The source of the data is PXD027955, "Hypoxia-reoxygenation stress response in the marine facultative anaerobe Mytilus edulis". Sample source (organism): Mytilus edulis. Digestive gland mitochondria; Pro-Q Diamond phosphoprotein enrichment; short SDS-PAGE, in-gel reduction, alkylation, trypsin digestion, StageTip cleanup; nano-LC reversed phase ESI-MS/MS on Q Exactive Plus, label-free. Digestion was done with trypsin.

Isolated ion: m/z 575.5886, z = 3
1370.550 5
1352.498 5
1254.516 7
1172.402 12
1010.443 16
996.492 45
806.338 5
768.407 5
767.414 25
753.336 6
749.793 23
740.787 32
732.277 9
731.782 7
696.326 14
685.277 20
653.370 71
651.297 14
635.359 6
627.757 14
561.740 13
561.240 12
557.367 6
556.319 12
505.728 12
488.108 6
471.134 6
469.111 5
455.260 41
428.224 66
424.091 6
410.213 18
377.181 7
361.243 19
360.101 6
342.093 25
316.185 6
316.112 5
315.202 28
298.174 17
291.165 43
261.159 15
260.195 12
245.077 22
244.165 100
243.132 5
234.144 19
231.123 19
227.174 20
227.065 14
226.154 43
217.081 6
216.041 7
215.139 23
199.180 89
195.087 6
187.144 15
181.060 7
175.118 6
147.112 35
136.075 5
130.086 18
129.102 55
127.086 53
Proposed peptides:
1) IIEDDEY[Phospho]NPKHGSK: confident
Calculated mass: 1723.7454 Da
Precursor mass error: -0.9 ppm
Intensity explained: 62%
Backbone bonds with an ion: 12 of 13
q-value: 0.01
Protein: Tyrosine-protein kinase (MEDL_6393, A0A8S3Q462)
Order not fixed by the main ion series: D5-E6
Explained peaks:
147.112 → y1
234.144 → y2
291.165 → y3
428.224 → y4
556.319 → y5
653.370 → y6
767.414 → y7
1010.443 → y8
505.728 → y8^2+
1254.516 → y10
627.757 → y10^2+
685.277 → y11^2+
749.793 → y12^2+
806.338 → y13^2+
227.174 → b2
129.102 → y1-H2O
130.086 → y1-NH3
410.213 → y4-H2O
635.359 → y6-H2O
561.240 → y9-H2O^2+
740.787 → y12-H2O^2+
199.180 → a2
195.087 → int(HG)
215.139 → int(IE-CO)
217.081 → int(ED-CO)
226.154 → int(PK)
227.065 → int(ED-H2O)
243.132 → int(IE)
245.077 → int(ED)
342.093 → int(EDD-H2O)
360.101 → int(EDD)
488.108 → int(DEY[Phospho])
136.075 → Y immonium
216.041 → Y(ph) immonium
561.740 → y9-H2O^2+ isotope